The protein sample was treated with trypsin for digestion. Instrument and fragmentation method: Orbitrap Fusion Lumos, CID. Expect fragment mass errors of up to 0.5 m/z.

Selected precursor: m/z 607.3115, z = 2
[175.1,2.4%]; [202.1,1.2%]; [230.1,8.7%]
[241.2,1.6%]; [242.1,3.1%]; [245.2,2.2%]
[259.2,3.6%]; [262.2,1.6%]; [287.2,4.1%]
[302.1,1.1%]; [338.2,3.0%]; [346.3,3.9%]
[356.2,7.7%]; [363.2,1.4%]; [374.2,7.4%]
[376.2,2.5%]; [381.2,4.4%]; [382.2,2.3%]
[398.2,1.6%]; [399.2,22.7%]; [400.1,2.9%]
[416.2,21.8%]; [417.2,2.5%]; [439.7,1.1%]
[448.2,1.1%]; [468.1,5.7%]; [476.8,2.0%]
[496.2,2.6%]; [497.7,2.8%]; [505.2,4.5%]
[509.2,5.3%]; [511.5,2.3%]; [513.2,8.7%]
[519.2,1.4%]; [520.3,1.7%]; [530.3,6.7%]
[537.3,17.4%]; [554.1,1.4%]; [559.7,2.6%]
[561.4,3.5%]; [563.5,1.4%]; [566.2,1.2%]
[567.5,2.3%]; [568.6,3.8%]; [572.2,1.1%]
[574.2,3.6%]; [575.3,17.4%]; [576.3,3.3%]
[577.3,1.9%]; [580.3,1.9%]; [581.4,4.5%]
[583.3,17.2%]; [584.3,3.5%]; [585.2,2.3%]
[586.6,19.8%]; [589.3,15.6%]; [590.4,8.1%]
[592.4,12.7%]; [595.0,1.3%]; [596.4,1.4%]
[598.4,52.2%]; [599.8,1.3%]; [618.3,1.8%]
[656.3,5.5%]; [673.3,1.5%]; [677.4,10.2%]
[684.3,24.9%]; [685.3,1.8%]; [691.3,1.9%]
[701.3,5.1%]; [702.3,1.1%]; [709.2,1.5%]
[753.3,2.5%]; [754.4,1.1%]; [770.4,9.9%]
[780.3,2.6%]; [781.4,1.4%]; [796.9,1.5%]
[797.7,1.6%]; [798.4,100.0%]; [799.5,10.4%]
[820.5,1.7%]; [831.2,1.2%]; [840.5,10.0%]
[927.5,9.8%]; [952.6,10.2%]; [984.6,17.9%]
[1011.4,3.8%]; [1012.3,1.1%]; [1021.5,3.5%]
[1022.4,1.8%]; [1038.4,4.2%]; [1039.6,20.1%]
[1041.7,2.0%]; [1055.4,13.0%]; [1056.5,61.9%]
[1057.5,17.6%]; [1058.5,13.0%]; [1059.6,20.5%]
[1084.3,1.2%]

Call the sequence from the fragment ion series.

The neutral mass of the precursor (m/z 607.3115, 2+) is 1212.608 Da.

y series, C-terminal residue first, counted from water plus a proton (19.018):
y1 175.1: +156.1 = R
y(n) 416.2: +241.1 = maybe L/I + Q; order not shown
y(n) 530.3: +114.1 = N
y(n) 677.4: +147.1 = F
y(n) 840.5: +163.1 = Y
y(n) 927.5: +87.0 = S
Difference between MH+ and the last y ion: 286.1 = G with the terminal +229.16

b series from the N-terminal end, starting value H+ (1.007):
b1 287.2: +286.2 = G with the terminal +229.16
b2 374.2: +87.0 = S
b3 537.3: +163.1 = Y
b4 684.3: +147.0 = F
b5 798.4: +114.1 = N
b7 952.6: +154.2 = maybe G + P; order not shown
b8 1039.6: +87.0 = S
Interval from the last b ion to the full peptide (MH+ less H2O): 156.0 = R

These steps get as far as [TMT6plex]-GSYFN<gap 154.2>SR, leaving the gaps open.

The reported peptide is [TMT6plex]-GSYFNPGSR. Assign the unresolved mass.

154.2 Da is PG, whose residues add up to 154.074.
Whole peptide: calculated 1212.609 Da, measured 1212.608.

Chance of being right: 0.99
Peak annotations:
175.1 → y_1
416.2 → y_4
530.3 → y_5
677.4 → y_6
840.5 → y_7
927.5 → y_8
287.2 → b_1
374.2 → b_2
537.3 → b_3
684.3 → b_4
798.4 → b_5
952.6 → b_7
1039.6 → b_8
245.2 → y_2-NH3
399.2 → y_4-NH3
513.2 → y_5-NH3
356.2 → b_2-H2O
780.3 → b_5-H2O
1021.5 → b_8-H2O
259.2 → a_1
346.3 → a_2
509.2 → a_3
770.4 → a_5
598.4 → parent-H2O^2
400.1 → y_4-NH3 13C
417.2 → y_4 13C
685.3 → b_4 13C
799.5 → b_5 13C